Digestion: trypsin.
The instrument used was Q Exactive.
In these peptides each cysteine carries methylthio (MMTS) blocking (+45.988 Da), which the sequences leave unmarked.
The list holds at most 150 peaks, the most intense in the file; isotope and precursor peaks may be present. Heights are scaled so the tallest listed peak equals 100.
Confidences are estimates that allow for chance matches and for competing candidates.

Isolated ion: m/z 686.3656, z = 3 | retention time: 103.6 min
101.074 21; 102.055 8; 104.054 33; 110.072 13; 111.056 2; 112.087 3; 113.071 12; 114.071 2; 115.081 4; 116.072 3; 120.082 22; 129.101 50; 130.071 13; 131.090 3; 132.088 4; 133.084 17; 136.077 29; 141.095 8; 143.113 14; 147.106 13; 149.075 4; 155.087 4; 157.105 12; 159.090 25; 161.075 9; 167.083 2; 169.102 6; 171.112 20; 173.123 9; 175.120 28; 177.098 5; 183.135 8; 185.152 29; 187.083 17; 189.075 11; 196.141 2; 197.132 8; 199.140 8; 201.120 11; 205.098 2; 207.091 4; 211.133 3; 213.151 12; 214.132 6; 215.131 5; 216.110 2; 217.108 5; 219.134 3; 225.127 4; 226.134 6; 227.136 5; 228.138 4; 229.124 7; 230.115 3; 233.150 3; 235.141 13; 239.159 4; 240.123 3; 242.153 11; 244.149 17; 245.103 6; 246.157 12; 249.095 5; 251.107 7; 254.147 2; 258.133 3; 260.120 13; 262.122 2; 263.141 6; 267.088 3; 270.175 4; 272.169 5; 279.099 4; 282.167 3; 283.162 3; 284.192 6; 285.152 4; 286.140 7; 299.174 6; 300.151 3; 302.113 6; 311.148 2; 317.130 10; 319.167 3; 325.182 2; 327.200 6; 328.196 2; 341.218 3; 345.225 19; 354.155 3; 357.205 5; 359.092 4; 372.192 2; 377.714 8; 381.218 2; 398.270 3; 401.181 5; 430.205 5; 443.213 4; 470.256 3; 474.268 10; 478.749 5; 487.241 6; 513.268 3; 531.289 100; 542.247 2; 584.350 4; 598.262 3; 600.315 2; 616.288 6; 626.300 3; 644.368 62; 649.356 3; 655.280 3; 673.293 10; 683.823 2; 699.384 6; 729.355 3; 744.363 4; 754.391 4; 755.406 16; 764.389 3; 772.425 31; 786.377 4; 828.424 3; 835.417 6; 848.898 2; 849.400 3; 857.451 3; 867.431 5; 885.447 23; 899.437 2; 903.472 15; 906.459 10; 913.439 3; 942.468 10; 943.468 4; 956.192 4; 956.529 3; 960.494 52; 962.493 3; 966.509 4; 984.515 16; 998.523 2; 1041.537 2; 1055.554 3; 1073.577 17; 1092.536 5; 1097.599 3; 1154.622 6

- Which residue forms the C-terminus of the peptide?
  R, arginine.

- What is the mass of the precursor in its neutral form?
  Evaluating 3 × (m/z − 1.00728) gives 2056.075 Da.

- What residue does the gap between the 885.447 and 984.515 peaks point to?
  gap=99.068; residue=valine (V); residue mass=99.068

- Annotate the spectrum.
  y1 +R at 175.120; y2 +A at 246.157; y3 +V at 345.225; y4 +E at 474.268; y5 +G at 531.289; y6 +L at 644.368; y7 +Q at 772.425; y8 +M at 903.472; y9 +G at 960.494; y10 +L at 1073.577; b5 at 584.350; b6 +D at 699.384; b7 +E at 828.424; b8 +G at 885.447; b9 +V at 984.515; b10 +L at 1097.599; b11 +G at 1154.622; y3-NH3 at 328.196; y4-NH3++ at 229.124; y7-NH3 at 755.406; y7-H2O++ at 377.714; b8-H2O at 867.431; b9-H2O at 966.509; a8 at 857.451; int(LG) at 171.112; int(EGV) at 286.140; int(QLG) at 299.174; int(WD) at 302.113; int(GMQ) at 317.130; imm. E at 102.055; imm. M at 104.054; imm. R-NH3 at 112.087; imm. W at 159.090

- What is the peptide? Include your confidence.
  VIKGWDEGVLGMQLGEVAR
Est. probability: 99%

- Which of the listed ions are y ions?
  y1, y2, y3, y4, y5, y6, y7, y8, y9 and y10.

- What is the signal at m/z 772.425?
  m/z 772.425 = y7; the last 7 residues (QLGEVAR), charge 1+.

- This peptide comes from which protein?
  peptidylprolyl isomerase (KY290_002983, A0ABQ7WRL6), residues 59 to 77 (not unique: other genes encoding it, 1).

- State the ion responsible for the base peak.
  It is y5 at m/z 531.289: the last 5 residues (GEVAR), charge 1+.